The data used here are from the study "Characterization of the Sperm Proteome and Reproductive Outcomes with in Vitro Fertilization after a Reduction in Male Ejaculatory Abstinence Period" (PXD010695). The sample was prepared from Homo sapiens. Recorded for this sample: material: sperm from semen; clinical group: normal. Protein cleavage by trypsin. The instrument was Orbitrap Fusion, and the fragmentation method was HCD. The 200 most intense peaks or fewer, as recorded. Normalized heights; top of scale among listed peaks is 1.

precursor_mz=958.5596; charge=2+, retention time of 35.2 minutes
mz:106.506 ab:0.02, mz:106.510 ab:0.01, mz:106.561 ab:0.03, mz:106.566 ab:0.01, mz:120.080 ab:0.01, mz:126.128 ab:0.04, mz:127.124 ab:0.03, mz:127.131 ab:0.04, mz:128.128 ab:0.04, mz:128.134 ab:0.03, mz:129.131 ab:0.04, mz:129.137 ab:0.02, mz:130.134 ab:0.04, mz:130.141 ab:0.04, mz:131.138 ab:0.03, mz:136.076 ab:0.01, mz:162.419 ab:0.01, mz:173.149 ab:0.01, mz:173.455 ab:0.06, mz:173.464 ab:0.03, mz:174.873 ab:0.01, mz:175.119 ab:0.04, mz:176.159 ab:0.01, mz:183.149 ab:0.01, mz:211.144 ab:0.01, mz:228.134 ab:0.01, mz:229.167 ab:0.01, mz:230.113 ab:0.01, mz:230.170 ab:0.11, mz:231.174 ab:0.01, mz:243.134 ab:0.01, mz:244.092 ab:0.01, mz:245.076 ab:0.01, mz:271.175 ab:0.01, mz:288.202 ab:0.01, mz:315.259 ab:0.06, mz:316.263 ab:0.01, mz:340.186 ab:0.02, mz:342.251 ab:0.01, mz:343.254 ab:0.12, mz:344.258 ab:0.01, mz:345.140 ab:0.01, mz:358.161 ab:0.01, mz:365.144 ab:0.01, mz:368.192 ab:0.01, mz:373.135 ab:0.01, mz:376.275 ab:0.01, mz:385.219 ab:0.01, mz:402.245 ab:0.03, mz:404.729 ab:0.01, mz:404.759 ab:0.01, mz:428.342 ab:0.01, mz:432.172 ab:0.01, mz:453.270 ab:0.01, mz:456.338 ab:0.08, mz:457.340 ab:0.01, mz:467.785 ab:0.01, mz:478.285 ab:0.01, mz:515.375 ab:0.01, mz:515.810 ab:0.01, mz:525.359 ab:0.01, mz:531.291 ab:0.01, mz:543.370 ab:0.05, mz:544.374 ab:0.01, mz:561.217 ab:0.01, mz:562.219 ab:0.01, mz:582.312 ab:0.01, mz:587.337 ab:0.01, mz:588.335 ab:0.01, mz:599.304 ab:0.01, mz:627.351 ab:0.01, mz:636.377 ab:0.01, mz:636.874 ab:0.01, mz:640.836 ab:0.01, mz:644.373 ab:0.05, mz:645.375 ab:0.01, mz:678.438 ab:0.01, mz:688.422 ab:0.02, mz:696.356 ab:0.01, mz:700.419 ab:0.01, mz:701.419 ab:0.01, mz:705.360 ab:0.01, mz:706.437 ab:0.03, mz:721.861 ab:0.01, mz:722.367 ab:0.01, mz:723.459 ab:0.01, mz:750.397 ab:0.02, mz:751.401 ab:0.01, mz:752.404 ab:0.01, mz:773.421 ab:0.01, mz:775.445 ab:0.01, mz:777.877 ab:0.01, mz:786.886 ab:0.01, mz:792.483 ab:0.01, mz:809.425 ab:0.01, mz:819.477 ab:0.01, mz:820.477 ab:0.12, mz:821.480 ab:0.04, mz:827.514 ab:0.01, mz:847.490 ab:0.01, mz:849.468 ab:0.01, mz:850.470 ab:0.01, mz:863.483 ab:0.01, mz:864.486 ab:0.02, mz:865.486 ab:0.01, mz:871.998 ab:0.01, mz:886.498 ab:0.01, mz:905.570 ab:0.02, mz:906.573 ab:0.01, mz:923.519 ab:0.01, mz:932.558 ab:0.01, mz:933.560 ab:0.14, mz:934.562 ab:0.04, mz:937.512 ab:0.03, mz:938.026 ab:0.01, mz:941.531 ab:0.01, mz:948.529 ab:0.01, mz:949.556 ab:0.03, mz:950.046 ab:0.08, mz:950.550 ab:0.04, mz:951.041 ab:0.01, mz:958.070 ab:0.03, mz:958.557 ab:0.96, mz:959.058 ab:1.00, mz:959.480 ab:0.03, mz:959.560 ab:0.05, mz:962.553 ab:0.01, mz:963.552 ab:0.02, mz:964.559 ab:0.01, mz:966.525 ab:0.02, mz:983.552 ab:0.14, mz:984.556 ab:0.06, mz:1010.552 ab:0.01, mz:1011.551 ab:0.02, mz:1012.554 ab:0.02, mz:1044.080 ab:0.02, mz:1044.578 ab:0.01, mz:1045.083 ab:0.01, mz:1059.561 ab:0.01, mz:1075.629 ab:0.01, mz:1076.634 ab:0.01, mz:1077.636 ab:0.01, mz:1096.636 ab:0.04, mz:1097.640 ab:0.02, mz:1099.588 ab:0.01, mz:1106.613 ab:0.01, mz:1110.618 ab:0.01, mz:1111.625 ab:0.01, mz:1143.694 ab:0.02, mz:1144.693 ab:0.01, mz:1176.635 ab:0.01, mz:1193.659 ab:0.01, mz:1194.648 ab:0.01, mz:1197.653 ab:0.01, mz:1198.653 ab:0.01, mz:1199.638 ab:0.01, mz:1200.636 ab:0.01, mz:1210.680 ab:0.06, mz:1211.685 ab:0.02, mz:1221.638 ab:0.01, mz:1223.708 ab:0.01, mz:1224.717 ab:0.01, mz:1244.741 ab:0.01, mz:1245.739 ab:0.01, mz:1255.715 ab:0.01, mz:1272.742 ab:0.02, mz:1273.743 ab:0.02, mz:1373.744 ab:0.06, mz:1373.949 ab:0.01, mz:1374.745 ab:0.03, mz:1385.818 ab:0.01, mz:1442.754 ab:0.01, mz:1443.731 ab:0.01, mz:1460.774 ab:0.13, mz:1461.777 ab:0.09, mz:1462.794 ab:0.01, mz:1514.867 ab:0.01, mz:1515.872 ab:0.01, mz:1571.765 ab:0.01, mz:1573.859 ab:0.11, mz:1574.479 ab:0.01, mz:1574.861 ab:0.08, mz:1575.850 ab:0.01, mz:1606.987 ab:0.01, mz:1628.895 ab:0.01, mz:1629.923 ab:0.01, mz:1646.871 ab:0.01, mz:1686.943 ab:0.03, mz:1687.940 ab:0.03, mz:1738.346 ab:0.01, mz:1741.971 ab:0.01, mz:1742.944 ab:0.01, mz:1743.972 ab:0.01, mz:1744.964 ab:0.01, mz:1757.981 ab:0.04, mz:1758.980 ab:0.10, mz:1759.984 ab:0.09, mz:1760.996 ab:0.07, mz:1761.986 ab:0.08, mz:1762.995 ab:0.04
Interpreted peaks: reporter 126.128 | reporter 127.124 | reporter 127.131 | reporter 128.128 | reporter 128.134 | reporter 129.131 | reporter 129.137 | reporter 130.134 | reporter 130.141 | reporter 131.138 | Y immonium 136.076 | y(1) 175.119 | internal-LP-CO 183.149 | internal-LP 211.144 | internal-NL 228.134 | tag ion 230.170 | tag ion isotope 231.174 | internal-LE 243.134 | internal-EN 244.092 | y(2)-NH3 271.175 | y(2) 288.202 | a(1) 315.259 | a(1) isotope 316.263 | internal-PLE 340.186 | b(1) 343.254 | b(1) isotope 344.258 | internal-SYN 365.144 | y(3)-NH3 385.219 | y(3) 402.245 | a(2) 428.342 | internal-LPLE 453.270 | b(2) 456.338 | b(2) isotope 457.340 | a(3) 515.375 | b(3)-H2O 525.359 | y(4) 531.291 | b(3) 543.370 | b(3) isotope 544.374 | internal-PLELE 582.312 | y(5)-NH3 627.351 | y(5) 644.373 | y(5) isotope 645.375 | a(4) 678.438 | b(4)-H2O 688.422 | internal-PLELEN 696.356 | b(4) 706.437 | y(6) 773.421 | a(5) 792.483 | b(5) 820.477 | b(5) isotope 821.480 | y(7) 886.498 | a(6) 905.570 | a(6) isotope 906.573 | b(6) 933.560 | b(6) isotope 934.562 | precursor-H2O²⁺ 949.556 | precursor-NH3²⁺ 950.046 | precursor-NH3²⁺ isotope 950.550 | precursor²⁺ 958.557 | precursor²⁺ isotope 959.058 | precursor²⁺ 2nd isotope 959.560 | y(8)-NH3 966.525 | y(8) 983.552 | y(8) isotope 984.556 | y(9) 1096.636 | y(9) isotope 1097.640 | b(8) 1143.694 | b(8) isotope 1144.693 | y(10)-NH3 1193.659 | y(10) 1210.680 | y(10) isotope 1211.685 | a(9) 1244.741 | a(9) isotope 1245.739 | b(9)-NH3 1255.715 | b(9) 1272.742 | b(9) isotope 1273.743 | y(11) 1373.744 | y(11) isotope 1374.745 | b(10) 1385.818 | y(12)-H2O 1442.754 | y(12) 1460.774 | y(12) isotope 1461.777 | b(11) 1514.867 | b(11) isotope 1515.872 | y(13) 1573.859 | y(13) isotope 1574.861 | b(12) 1628.895
Sequence: [+229.1629]-LLSYNLPLELENLR 99%
Formula: C85[13C]4H147N20[15N]O25
Error: +3.4 ppm
Matched intensity: 76%
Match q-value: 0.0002
Protein's organism: Homo sapiens
Observed mass: 1915.105 Da